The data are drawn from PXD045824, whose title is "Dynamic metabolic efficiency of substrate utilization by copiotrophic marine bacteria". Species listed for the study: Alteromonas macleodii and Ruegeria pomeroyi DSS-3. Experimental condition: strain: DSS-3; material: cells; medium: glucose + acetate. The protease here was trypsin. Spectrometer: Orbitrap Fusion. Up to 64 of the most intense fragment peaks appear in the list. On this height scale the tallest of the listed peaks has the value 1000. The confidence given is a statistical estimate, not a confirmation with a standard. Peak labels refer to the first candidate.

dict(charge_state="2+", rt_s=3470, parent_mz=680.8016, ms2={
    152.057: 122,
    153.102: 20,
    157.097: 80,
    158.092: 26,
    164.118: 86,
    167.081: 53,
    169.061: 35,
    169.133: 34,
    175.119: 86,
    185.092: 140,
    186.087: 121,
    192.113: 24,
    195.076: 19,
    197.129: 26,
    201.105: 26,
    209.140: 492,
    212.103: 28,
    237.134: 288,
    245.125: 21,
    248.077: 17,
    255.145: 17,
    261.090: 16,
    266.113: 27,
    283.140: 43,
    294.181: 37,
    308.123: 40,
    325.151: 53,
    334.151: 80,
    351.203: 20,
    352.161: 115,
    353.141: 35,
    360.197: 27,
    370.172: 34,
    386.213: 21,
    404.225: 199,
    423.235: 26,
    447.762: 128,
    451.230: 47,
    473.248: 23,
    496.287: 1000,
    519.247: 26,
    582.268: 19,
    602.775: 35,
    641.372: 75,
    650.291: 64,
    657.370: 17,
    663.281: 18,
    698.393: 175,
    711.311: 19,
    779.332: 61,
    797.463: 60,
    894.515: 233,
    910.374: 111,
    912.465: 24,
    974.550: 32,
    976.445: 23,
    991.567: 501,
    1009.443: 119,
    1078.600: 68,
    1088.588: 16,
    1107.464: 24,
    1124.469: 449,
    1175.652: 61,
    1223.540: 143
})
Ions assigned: 175.119 = y_1, 404.225 = y_4, 519.247 = y_5, 650.291 = y_6, 779.332 = y_7, 910.374 = y_8, 1009.443 = y_9, 1124.469 = y_10, 1223.540 = y_11, 237.134 = b_2, 352.161 = b_3, 451.230 = b_4, 582.268 = b_5, 711.311 = b_6, 158.092 = y_1-NH3, 245.125 = y_2-NH3, 386.213 = y_4-H2O, 334.151 = b_3-H2O, 209.140 = a_2, 423.235 = a_4
Candidates:
1) HVDVMEMDAASR [99%]
Mods: none; Molecular formula: C54H89N17O20S2; Calculated mass: 1359.5911 Da; Precursor error: -1.8 ppm; Share of listed intensity explained: 40%; Protein's organism: Ruegeria pomeroyi; Residues the ladder does not order: A9-S11
Probable second peptide in the scan: ANPSPPVGPALGQR/2 at m/z 680.87, with 186.087 = b_2, 283.140 = b_3, 360.197 = y_3, 370.172 = b_4, 641.372 = y_6, 698.393 = y_7, 797.463 = y_8, 894.515 = y_9, 991.567 = y_10, 1078.600 = y_11, 1175.652 = y_12